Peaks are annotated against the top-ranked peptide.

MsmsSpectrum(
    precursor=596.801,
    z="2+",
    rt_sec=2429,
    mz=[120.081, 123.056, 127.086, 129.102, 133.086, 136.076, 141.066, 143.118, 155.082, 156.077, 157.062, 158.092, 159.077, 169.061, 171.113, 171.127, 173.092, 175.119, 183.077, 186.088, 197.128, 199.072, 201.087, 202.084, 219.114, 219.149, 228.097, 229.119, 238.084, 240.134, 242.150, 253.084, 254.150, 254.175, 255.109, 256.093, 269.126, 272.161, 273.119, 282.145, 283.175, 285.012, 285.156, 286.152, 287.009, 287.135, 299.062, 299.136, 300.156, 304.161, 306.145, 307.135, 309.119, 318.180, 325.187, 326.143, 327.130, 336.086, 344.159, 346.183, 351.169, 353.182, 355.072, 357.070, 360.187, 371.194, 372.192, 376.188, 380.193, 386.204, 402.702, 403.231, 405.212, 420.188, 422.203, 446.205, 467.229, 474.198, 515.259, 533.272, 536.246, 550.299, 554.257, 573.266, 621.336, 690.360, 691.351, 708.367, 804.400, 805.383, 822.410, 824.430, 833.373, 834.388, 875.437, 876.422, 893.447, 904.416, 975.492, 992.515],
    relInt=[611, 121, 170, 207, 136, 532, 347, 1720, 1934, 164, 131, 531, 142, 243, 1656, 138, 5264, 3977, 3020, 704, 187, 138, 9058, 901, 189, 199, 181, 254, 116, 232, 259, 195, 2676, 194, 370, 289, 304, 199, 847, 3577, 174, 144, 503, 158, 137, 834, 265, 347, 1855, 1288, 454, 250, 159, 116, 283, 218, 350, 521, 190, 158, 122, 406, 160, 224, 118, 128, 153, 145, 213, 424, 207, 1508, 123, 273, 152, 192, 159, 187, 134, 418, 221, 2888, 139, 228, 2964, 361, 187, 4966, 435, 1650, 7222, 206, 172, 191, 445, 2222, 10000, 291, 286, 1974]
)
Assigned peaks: 175.119 = y1 +R, 304.161 = y2 +E, 403.231 = y3 +V, 550.299 = y4 +F, 621.336 = y5 +A, 708.367 = y6 +S, 822.410 = y7 +N, 893.447 = y8 +A, 992.515 = y9 +V, 201.087 = b2 +EA, 300.156 = b3 +V, 371.194 = b4 +A, 158.092 = y1-NH3, 286.152 = y2-H2O, 287.135 = y2-NH3, 386.204 = y3-NH3, 533.272 = y4-NH3, 690.360 = y6-H2O, 804.400 = y7-H2O, 805.383 = y7-NH3, 402.702 = y7-H2O^2, 875.437 = y8-H2O, 876.422 = y8-NH3, 975.492 = y9-NH3, 183.077 = b2-H2O, 282.145 = b3-H2O, 353.182 = b4-H2O, 467.229 = b5-H2O, 554.257 = b6-H2O, 173.092 = a2, 272.161 = a3, 141.066 = int SA-H2O, 143.118 = int AV-CO, 159.077 = int SA, 171.113 = int AV, 186.088 = int AN, 202.084 = int NS, 219.114 = int AF, 229.119 = int VE, 242.150 = int AVA, 255.109 = int ANS-H2O, 273.119 = int ANS, 285.156 = int VAN, 306.145 = int SAF, 318.180 = int AFV, 344.159 = int ANSA, 376.188 = int FVE, 405.212 = int SAFV, 420.188 = int NSAF, 120.081 = imm(F)
Possible sequences:
#1 EAVANSAFVER | 99%
Molecular formula: C51H81N15O18 | Explained intensity: 84% | Backbone bonds with an ion: 9 of 10 | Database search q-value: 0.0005 | Order taken from the database: E1-A2

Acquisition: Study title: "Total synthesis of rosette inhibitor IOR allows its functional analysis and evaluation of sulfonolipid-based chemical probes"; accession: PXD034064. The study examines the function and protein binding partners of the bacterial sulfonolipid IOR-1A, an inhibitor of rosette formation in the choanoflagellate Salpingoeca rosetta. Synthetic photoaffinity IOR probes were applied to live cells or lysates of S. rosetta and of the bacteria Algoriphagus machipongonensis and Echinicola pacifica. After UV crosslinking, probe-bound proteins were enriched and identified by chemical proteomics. Enzyme: trypsin.